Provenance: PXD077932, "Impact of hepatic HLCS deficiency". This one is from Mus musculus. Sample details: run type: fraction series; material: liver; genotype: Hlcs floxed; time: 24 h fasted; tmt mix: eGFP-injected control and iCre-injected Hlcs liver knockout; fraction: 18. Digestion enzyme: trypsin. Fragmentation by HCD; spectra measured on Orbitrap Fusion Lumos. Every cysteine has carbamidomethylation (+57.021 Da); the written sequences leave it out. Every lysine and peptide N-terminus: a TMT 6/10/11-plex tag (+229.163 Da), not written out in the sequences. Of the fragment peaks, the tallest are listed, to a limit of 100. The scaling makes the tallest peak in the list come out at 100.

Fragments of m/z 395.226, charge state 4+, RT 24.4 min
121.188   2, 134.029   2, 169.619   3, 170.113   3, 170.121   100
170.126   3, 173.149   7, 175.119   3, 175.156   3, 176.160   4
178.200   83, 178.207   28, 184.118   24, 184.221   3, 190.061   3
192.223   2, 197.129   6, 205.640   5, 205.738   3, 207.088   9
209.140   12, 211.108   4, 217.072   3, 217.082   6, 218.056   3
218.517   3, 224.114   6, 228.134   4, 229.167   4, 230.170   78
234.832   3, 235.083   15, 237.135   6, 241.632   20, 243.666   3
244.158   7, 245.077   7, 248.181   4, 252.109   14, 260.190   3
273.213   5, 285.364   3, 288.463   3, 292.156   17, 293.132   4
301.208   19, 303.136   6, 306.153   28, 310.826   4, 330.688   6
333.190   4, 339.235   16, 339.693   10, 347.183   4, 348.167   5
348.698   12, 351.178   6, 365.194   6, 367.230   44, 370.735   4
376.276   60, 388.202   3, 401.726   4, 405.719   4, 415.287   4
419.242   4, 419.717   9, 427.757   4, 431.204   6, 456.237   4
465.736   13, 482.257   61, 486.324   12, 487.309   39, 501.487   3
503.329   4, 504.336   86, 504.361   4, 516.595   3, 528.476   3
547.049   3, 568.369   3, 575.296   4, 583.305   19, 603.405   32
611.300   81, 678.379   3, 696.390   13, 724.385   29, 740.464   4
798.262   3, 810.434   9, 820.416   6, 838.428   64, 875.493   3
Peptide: HDEINHVQK (prob. 99%)
Modifications: only the fixed ones; Chemical formula: C63[13C]8H114N18[15N]2O20; Cleavages seen: 8 of 8; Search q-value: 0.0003; Protein's organism: Mus musculus; Stretches of unproven order: none
Peak identities:
  184.118 b1^2
  209.140 int HV-CO
  217.082 int DE-CO
  224.114 int NH-CO
  228.134 int IN
  230.170 cleaved tag
  237.135 int HV
  241.632 b2^2
  244.158 y2-NH3^2
  245.077 int DE
  252.109 int NH
  306.153 b3^2
  339.235 a1
  351.178 int NHV
  365.194 int INH
  367.230 b1
  370.735 y4^2
  376.276 y1
  419.242 y5-NH3^2
  419.717 b5^2
  427.757 y5^2
  482.257 b2
  486.324 y2-H2O
  487.309 y2-NH3
  504.336 y2
  583.305 a3
  603.405 y3
  611.300 b3
  696.390 a4
  724.385 b4
  740.464 y4
  810.434 a5
  820.416 b5-H2O
  838.428 b5